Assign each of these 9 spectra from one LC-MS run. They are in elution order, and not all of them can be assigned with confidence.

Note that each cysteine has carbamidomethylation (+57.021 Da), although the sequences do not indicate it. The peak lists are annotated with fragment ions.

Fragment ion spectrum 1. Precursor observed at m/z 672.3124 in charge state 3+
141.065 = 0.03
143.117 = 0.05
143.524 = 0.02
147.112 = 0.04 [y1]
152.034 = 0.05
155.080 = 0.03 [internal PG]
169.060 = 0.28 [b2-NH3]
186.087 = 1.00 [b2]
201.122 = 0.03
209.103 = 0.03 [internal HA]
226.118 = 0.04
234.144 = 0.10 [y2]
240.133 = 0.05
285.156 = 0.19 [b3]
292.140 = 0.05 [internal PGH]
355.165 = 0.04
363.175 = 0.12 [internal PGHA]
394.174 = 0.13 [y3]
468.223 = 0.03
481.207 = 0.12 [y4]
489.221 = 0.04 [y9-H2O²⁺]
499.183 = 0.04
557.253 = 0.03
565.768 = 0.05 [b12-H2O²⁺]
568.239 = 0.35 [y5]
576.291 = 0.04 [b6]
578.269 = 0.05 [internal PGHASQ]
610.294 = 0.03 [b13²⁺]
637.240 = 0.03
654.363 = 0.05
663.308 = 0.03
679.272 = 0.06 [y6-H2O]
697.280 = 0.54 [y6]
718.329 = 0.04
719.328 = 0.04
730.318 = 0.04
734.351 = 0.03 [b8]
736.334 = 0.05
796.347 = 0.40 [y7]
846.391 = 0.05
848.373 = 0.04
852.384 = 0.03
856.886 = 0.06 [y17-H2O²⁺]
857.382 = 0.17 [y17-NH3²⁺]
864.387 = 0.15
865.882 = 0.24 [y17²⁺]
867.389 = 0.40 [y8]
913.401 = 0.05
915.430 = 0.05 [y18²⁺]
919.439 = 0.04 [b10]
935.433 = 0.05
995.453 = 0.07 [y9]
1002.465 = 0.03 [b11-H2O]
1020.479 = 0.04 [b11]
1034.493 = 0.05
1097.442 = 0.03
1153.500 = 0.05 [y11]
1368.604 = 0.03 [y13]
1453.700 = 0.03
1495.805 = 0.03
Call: GQVPGHASQGTQAVESSCSK, probability 99%
Molecular formula: C80H131N27O32S | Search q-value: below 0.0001 | Residues whose order the peaks leave open: G1-Q2, P4-H6

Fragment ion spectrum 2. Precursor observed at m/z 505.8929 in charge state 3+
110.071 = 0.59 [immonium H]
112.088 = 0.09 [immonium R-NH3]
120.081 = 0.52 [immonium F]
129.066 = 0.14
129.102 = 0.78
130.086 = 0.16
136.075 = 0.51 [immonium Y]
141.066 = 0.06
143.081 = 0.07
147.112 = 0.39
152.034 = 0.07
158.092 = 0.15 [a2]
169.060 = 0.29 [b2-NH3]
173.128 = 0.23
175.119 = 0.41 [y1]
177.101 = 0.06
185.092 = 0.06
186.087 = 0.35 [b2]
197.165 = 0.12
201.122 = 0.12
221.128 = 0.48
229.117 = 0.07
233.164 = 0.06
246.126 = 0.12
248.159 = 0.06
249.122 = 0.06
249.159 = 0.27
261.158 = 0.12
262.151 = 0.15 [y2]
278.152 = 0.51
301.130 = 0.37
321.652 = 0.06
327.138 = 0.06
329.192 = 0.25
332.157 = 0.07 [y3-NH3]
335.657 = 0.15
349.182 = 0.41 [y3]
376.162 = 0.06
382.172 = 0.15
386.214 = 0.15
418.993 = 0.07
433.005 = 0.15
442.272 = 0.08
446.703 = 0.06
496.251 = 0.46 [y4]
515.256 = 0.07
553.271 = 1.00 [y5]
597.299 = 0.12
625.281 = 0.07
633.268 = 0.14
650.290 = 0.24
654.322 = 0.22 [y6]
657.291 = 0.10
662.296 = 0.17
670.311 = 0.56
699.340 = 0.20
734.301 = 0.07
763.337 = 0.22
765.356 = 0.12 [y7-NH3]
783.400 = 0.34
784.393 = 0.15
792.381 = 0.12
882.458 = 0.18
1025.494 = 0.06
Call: GQYHTM(+15.99)QTGFSSR, probability 99%
Molecular formula: C63H94N20O22S | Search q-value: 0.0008 | Residues whose order the peaks leave open: G1-Q2, Y3-Q7

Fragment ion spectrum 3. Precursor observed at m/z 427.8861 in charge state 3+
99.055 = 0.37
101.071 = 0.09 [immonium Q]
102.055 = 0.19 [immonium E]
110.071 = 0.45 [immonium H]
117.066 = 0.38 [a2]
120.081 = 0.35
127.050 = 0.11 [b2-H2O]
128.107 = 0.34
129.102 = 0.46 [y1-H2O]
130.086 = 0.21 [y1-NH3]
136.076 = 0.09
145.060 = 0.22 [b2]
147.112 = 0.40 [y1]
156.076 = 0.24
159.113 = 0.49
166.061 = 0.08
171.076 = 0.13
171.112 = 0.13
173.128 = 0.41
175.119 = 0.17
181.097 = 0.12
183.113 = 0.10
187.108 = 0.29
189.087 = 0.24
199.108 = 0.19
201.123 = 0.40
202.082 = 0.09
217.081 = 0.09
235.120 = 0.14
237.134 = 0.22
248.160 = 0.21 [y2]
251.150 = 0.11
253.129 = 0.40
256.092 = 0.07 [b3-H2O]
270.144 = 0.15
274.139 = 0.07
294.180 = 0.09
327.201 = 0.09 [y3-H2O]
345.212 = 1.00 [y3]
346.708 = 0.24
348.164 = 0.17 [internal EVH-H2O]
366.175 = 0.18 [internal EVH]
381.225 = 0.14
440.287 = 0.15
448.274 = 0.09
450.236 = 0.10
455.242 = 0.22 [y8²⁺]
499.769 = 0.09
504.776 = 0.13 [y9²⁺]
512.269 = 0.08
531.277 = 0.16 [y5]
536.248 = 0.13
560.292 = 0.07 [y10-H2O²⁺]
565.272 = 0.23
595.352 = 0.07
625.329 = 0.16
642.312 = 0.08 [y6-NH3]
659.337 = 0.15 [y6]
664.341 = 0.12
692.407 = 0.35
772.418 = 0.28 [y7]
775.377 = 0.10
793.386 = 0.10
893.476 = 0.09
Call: GSEVHLQADPTK, probability 99%
Molecular formula: C54H88N16O20 | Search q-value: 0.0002 | Residues whose order the peaks leave open: G1-S2, A8-D9

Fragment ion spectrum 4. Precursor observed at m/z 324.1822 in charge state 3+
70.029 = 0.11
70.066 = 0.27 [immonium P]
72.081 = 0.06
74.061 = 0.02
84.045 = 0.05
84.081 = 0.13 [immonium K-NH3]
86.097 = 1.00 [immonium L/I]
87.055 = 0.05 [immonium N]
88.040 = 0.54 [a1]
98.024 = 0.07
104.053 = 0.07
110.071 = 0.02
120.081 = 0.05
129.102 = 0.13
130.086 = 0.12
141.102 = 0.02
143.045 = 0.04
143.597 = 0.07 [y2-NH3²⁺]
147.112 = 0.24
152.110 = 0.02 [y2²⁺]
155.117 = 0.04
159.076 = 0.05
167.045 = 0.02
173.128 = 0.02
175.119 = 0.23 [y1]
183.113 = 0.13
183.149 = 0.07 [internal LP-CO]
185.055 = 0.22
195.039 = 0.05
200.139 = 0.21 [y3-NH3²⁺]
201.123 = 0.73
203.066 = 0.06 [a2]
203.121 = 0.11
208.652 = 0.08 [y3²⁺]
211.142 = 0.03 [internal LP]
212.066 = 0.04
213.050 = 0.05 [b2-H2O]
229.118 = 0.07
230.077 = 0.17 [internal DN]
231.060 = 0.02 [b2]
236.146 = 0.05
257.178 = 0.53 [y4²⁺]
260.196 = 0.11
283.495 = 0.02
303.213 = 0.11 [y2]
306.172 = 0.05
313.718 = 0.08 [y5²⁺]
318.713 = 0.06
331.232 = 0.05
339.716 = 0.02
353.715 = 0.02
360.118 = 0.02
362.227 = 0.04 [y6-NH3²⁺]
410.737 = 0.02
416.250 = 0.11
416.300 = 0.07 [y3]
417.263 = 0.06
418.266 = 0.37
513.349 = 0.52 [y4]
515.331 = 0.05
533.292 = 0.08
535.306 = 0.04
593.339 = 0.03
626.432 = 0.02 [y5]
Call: DDNLPIKR, probability 99%
Molecular formula: C41H71N13O14 | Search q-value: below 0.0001 | Residues whose order the peaks leave open: none

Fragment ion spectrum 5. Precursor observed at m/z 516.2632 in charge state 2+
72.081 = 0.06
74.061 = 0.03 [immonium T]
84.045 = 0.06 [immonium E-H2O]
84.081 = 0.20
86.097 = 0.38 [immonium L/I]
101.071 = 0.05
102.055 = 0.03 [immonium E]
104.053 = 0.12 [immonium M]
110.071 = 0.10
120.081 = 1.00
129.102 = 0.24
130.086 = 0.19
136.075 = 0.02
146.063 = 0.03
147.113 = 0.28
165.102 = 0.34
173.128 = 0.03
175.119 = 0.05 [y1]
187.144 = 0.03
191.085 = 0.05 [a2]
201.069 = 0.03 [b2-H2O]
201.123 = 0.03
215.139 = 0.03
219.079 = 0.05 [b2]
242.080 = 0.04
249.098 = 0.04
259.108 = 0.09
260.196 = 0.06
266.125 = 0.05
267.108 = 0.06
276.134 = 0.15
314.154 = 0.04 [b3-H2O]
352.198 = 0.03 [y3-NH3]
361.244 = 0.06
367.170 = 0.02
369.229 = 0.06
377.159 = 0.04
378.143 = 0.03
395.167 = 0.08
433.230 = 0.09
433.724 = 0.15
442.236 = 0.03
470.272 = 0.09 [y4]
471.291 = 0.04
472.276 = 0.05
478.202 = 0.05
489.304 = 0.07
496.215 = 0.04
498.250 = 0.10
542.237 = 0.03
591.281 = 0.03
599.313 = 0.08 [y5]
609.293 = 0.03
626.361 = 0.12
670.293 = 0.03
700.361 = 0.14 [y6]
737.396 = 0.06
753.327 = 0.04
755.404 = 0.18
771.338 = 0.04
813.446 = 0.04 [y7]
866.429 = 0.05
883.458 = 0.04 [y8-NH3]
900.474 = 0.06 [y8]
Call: MSLTETPPR, probability 99%
Molecular formula: C43H74N12O15S | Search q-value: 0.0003 | Residues whose order the peaks leave open: T6-P8

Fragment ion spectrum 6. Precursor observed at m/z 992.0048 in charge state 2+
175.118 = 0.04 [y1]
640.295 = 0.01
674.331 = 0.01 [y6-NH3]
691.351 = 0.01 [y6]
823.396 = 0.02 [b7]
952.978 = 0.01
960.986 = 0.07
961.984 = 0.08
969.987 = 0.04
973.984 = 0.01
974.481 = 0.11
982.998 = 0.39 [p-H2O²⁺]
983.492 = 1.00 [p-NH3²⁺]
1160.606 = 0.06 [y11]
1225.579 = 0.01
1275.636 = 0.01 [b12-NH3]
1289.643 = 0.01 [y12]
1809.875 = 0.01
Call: QPTPNREPTSLAGPSQFR, probability 60%

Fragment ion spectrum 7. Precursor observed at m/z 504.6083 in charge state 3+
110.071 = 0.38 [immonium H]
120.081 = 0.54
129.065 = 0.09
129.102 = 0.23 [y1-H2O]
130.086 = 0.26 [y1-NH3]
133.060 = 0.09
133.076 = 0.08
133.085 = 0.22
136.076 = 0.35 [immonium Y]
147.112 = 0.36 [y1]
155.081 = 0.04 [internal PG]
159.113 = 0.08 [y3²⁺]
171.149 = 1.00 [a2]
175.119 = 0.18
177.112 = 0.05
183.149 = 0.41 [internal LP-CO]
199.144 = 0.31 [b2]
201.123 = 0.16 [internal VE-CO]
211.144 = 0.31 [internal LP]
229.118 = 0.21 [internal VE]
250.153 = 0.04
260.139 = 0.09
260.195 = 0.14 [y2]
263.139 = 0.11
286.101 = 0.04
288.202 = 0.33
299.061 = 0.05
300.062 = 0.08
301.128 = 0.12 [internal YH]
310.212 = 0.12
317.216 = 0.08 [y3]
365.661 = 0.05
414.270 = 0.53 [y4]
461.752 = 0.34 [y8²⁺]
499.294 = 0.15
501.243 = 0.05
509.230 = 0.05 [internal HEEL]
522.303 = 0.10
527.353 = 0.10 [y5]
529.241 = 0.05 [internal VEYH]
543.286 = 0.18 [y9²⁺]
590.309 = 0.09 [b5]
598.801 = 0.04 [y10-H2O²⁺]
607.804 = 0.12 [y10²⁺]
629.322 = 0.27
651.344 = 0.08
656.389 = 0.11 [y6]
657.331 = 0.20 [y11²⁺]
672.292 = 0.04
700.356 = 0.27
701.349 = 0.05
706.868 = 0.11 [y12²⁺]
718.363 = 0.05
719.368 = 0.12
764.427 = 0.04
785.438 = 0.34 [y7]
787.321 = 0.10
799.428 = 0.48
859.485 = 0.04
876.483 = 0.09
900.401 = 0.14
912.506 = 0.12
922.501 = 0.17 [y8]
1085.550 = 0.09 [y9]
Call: VVVEYHEELPGLK, probability 99%
Molecular formula: C70H110N16O21 | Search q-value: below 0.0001 | Residues whose order the peaks leave open: none

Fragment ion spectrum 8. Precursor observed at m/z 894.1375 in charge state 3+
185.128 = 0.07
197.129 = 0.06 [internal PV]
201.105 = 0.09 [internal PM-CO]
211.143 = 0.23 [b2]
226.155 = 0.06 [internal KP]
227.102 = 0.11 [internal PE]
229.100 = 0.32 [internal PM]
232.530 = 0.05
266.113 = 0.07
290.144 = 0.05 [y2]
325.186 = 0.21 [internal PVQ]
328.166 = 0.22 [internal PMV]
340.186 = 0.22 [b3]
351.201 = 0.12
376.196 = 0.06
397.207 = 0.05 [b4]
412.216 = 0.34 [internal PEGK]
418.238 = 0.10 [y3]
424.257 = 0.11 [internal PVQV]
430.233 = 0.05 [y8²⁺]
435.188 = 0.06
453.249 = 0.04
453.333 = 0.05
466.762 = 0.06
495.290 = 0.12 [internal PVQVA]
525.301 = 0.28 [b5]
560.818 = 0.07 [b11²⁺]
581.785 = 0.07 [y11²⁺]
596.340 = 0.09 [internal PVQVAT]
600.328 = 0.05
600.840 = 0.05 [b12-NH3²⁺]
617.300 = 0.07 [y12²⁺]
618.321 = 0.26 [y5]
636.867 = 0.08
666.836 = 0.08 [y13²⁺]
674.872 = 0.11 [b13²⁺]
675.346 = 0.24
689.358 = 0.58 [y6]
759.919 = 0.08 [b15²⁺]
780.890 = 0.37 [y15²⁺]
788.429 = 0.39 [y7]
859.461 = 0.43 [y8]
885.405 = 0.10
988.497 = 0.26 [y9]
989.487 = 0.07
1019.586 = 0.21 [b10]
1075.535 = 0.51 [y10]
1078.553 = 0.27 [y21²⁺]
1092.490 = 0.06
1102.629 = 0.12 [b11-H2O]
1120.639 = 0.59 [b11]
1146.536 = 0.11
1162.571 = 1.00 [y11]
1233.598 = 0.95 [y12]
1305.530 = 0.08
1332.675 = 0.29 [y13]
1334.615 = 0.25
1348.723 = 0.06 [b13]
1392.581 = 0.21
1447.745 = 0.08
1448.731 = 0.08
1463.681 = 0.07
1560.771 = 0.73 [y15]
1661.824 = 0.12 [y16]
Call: LPEGKPVQVATPMVASSEAVAAEKDR, probability 99%
Molecular formula: C115H194N32O39S | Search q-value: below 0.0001 | Residues whose order the peaks leave open: L1-P2, P6-A10, P12-M13, A22-E23, D25-R26

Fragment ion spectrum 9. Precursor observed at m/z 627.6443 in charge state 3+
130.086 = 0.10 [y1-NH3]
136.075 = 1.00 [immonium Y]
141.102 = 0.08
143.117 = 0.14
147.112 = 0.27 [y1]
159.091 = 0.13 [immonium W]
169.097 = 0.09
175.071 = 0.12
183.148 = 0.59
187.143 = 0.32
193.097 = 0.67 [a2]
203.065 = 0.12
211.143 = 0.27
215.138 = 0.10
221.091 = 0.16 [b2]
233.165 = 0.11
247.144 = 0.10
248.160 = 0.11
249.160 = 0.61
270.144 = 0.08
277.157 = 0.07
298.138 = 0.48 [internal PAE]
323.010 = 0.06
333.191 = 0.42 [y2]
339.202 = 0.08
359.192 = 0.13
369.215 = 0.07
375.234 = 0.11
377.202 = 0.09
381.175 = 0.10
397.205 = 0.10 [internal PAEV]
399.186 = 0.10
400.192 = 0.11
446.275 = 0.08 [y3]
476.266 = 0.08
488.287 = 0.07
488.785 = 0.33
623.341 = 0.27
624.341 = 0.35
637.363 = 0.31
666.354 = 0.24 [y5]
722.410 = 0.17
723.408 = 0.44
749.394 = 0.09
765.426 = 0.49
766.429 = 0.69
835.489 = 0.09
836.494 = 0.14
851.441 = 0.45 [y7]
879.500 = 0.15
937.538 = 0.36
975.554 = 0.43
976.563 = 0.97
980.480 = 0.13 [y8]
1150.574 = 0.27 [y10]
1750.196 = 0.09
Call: GYNPAEVGLEGQGYLWK, probability 99%
Molecular formula: C87H125N21O26 | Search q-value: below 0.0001 | Residues whose order the peaks leave open: G1-Y2, N3-V7, G8-L9, G11-Q12, G13-Y14

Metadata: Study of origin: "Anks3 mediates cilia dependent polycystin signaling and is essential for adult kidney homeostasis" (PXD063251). organism=Mus musculus. Recorded for this sample: strain: Pkd1 flox/flox; Pax8rtTA; TetOCre; material: primary kidney cell culture; extract: anti-Anks3 immunoprecipitate, 75 kDa gel band. Proteins were subjected to digestion with trypsin. Instrument | Q Exactive Plus.